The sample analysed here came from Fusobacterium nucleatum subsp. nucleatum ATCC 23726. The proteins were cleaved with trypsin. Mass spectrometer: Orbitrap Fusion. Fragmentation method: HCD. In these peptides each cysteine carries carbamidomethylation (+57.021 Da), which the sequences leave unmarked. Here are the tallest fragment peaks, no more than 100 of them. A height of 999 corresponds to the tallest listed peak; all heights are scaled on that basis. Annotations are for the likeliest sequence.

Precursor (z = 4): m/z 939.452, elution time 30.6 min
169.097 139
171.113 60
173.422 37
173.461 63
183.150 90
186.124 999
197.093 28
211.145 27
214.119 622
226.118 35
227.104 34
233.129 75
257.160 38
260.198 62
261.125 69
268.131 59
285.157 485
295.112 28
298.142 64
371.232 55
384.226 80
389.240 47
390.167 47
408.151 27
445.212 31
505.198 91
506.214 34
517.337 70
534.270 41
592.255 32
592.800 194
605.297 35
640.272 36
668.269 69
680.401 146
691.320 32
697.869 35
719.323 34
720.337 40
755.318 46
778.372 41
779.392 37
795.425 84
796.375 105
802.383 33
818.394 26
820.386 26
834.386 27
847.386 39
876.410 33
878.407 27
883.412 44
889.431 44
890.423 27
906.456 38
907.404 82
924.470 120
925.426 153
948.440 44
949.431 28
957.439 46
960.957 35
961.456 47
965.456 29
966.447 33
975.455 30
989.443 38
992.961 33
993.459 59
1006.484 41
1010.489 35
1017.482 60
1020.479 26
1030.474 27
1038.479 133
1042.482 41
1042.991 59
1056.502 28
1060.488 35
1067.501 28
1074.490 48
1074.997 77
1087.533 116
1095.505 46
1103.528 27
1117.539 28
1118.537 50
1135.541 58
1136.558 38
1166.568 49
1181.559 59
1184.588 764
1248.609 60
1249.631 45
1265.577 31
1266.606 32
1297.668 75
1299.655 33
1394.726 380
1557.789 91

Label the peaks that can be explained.
y2 +LK at 260.20; y3 +E at 389.24; y4 +K at 517.34; y5 +Y at 680.40; y6 +D at 795.43; y7 +E at 924.47; y8 +Y at 1087.53; y9 +P at 1184.59; y9++ at 592.80; y10 +L at 1297.67; y11 +P at 1394.73; y11++ at 697.87; y12 +Y at 1557.79; y12++ at 779.39; b2 +NV at 214.12; b3 +A at 285.16; b4 +V at 384.23; y3-H2O at 371.23; y7-H2O at 906.46; y9-H2O at 1166.57; b2-NH3 at 197.09; b3-NH3 at 268.13; b9-NH3 at 948.44; b18-NH3++ at 1017.48; a2 at 186.12; a3 at 257.16; int(VA) at 171.11; int(PL-CO) at 183.15; int(PL) at 211.15; int(PE) at 227.10; int(YP-CO) at 233.13; int(YP) at 261.13; int(FM(+15.99)) at 295.11; int(PEA) at 298.14; int(PYE) at 390.17; int(PEAF) at 445.21; int(PYED) at 505.20

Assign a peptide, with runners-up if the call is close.
#1 NVAVFDTAFHQTM(+15.99)KPEAFM(+15.99)YPLPYEDYKELK | firm

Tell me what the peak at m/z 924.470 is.
It is y7 at m/z 924.470: the last 7 residues (EDYKELK), charge 1+.

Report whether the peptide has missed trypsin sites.
Yes, 1; the enzyme did not cut after K28.

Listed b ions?
b2, b3 and b4.